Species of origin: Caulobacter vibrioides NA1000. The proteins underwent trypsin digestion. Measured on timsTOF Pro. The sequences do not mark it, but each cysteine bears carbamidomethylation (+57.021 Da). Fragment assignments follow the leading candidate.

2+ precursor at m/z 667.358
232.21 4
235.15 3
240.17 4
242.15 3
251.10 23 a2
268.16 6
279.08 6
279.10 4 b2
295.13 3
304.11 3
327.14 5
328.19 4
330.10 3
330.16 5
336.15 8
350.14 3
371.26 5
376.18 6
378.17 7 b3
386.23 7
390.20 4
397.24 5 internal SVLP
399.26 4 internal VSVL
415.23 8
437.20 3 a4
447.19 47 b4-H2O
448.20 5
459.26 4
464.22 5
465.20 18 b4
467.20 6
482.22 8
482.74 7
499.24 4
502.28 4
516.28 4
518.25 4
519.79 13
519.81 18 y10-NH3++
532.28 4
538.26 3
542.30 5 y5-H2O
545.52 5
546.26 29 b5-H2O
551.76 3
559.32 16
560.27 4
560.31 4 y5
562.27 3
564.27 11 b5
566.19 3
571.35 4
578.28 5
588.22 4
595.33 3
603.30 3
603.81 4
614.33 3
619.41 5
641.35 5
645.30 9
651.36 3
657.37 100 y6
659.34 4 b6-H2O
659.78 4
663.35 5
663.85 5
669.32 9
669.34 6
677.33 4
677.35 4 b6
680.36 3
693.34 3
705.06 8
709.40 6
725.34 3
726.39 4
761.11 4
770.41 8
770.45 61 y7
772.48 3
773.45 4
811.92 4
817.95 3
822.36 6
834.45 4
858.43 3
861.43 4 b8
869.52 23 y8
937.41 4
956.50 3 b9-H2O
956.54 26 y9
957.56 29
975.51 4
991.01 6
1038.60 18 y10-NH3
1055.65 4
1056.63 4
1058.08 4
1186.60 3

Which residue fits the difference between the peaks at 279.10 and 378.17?
Measured gap 99.07 versus residue mass 99.07: a match to valine (V).

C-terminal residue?
It is arginine (R).

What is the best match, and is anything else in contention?
DYVSVLPSLNAR
Certainty: very high

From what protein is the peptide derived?
TonB-dependent receptor (CCNA_00827, A0A0H3C7W6), residues 657 to 668.

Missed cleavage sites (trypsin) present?
Missed cleavages: none.

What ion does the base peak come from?
m/z 657.37 = y6; the last 6 residues (PSLNAR), charge 1+.

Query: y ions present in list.
y5, y6, y7, y8 and y9.